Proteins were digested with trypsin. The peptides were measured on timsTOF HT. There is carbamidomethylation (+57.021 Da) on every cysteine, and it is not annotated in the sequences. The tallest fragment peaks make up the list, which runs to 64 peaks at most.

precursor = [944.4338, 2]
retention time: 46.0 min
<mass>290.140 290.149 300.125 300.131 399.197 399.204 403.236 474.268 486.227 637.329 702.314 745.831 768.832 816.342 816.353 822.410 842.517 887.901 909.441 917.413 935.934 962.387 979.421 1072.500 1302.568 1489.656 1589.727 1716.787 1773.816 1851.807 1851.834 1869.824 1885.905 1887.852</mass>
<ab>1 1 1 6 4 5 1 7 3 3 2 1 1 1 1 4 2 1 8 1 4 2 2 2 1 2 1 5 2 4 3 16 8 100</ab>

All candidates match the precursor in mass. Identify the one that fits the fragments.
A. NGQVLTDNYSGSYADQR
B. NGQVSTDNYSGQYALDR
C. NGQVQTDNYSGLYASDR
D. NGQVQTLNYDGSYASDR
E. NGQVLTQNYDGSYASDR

Best fit: B

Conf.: very high, 99%
Identified fragments: 290.149 is y2; 403.236 is y3; 474.268 is y4; 637.329 is y5; 822.410 is y7; 909.441 is y8; 1072.500 is y9; 1489.656 is y13; 1716.787 is y15; 1773.816 is y16; 300.131 is b3; 399.197 is b4; 486.227 is b5; 702.314 is b7; 816.353 is b8; 979.421 is b9; 962.387 is b9-NH3; 1887.852 is prec